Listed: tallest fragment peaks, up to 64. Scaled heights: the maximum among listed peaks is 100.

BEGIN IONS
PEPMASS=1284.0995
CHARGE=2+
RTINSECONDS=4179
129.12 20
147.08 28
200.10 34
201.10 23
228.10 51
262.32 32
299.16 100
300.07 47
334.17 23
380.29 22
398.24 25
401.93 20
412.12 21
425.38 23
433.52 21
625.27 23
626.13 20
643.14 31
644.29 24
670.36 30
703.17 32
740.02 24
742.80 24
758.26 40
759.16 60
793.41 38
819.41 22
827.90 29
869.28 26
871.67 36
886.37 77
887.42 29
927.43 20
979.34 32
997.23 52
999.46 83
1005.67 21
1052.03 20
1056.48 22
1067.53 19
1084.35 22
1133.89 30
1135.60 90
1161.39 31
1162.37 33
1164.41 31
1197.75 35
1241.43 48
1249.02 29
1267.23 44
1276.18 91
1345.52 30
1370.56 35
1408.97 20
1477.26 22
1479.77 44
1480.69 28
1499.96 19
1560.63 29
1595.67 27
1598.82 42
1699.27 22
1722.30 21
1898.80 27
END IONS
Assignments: y1 at 147.08, y2 at 262.32, y3 at 425.38, y4 at 643.14, y5 at 758.26, y6 at 886.37, y7 at 999.46, y9 at 1241.43, y10 at 1370.56, y11 2+ at 742.80, y12 at 1598.82, b2 at 228.10, b3 at 299.16, b4 at 412.12, b6 at 670.36, b10 at 1084.35, b11 at 1197.75, y1-H2O at 129.12, y4-H2O at 625.27, y6-NH3 at 869.28, b10-NH3 at 1067.53, a2 at 200.10, a10 at 1056.48, y6 isotope at 887.42
Peptide call: VQALEEANNDLENKIQDW(+31.99)YDK (highly likely, 90%)
Mods: dioxidation on W18
Monoisotopic mass: 2566.1823 Da
Precursor mass error: +0.8 ppm
Organism: Homo sapiens
Measured neutral mass: 2566.184 Da
Order taken from the database: V1-Q2, A7-N9, N13-K14

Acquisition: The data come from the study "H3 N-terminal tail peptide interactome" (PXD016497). Sample source (organism): Xenopus laevis. Experimental condition: material: egg extract; extract: biotinylated H3.3 N-terminal tail peptide pull-down, streptavidin beads. Protein cleavage by trypsin. For these measurements the instrument was Orbitrap Fusion and fragmentation was done by HCD. Low-resolution MS/MS; allow 0.5 m/z on fragment masses.